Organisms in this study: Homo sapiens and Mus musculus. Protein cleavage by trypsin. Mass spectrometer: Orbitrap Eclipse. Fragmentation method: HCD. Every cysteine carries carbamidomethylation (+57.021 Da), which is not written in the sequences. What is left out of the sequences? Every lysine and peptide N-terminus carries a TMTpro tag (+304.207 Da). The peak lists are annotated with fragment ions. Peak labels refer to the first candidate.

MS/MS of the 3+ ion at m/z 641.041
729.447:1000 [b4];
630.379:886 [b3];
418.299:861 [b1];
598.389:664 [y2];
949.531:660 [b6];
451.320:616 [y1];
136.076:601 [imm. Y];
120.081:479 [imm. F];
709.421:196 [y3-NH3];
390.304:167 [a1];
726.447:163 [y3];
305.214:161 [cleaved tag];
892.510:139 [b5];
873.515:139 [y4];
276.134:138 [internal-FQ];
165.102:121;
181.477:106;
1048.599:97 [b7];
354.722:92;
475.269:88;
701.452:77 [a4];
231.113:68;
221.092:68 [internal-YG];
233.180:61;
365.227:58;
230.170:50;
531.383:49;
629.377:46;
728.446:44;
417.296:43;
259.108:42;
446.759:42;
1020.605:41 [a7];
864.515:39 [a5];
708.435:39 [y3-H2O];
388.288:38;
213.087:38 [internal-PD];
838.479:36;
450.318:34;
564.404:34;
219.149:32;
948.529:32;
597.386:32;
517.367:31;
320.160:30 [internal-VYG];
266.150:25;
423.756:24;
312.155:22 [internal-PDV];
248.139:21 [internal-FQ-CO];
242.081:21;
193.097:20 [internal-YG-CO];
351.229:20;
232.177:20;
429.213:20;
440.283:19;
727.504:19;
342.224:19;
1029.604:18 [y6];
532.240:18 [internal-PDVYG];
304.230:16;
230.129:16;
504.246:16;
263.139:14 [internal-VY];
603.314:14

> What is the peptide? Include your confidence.
LPDVYGVFQFK [99%]

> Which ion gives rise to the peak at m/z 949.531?
What appears at m/z 949.531 is b6, namely the first 6 residues (LPDVYG), charge 1+.

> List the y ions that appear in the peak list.
y1, y2, y3, y4 and y6.

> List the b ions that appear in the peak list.
b1, b3, b4, b5, b6 and b7.

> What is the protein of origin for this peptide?
Dolichyl-diphosphooligosaccharide--protein glycosyltransferase 48 kDa subunit (DDOST, P39656, Homo sapiens), residues 381 to 391 (other genes whose proteins hold it: 1).